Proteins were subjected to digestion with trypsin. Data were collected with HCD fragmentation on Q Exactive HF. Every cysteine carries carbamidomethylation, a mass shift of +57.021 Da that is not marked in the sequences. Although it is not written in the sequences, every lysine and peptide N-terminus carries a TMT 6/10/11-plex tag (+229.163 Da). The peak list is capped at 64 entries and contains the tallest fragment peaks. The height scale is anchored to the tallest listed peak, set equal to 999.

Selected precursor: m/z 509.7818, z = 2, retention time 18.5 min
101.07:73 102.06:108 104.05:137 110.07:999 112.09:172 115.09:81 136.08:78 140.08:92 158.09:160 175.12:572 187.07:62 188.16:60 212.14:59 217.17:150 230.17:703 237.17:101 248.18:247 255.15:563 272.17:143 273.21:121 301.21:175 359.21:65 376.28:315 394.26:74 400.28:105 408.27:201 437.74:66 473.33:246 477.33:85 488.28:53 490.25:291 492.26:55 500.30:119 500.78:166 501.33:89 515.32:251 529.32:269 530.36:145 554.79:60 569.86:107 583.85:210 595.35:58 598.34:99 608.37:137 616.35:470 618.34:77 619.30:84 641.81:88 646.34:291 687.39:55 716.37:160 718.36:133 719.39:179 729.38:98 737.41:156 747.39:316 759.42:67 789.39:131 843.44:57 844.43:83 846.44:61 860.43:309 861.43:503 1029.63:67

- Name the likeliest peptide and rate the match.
  1. AVESMPR	99%

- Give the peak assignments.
  175.12 → y1
272.17 → y2
490.25 → y4
718.36 → y6
301.21 → b1
400.28 → b2
529.32 → b3
616.35 → b4
747.39 → b5
158.09 → y1-NH3
255.15 → y2-NH3
598.34 → b4-H2O
729.38 → b5-H2O
273.21 → a1
102.06 → E immonium
104.05 → M immonium
112.09 → R-NH3 immonium
230.17 → whole tag